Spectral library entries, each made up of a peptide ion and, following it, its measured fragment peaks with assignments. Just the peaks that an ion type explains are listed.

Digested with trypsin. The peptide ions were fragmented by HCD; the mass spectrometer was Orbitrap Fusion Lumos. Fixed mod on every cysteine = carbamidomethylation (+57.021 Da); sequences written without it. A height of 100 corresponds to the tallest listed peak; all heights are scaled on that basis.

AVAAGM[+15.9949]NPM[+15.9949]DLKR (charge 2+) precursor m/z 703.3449
143.117	61.1 a2
171.112	62.4 b2
175.118	31.5 y1
242.149	92.3 b3
285.190	9.4 a4
303.212	12.2 y2
313.186	11.2 b4
370.206	10.4 b5
416.297	35.4 y3
515.259	31.3 y9-64^2+
517.242	9.7 b6
531.322	12.1 y4
547.258	32.1 y9^2+
550.778	46.1 y10-64^2+
582.776	47.0 y10^2+
586.296	89.9 y11-64^2+
609.782	12.7 y11-17^2+
618.295	70.2 y11^2+
635.830	13.6 y12-64^2+
667.826	11.1 y12^2+
671.347	81.1 prec-64^2+
711.411	57.4 y6-64
775.409	100.0 y6
825.454	28.1 y7-64
872.425	11.1 y7-17
889.451	51.5 y7
972.486	16.3 y8-64
1029.509	82.1 y9-64
1036.481	12.4 y8
1093.506	60.5 y9
1100.543	36.6 y10-64
1164.542	28.4 y10
1171.582	55.7 y11-64
1235.581	29.3 y11
Conf.: 99%